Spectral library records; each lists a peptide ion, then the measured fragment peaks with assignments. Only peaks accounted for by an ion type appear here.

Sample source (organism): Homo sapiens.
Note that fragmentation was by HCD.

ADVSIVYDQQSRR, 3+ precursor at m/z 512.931
136.076(0.99) "imm Y"
159.077(0.15) "a2"
173.129(0.11) "int. SI-CO"
175.119(0.15) "y1"
187.072(0.18) "b2"
187.108(0.10) "int. VS"
201.124(0.08) "int. SI"
286.140(0.06) "b3"
337.689(0.27) "y5++"
355.161(0.06) "b4-H2O"
476.733(0.15) "y7++"
526.268(0.45) "y8++"
582.810(0.34) "y9++"
626.326(1.00) "y10++"
675.861(0.42) "y11++"
733.374(0.13) "y12++"
935.434(0.06) "y7-NH3"
Certainty: 0.99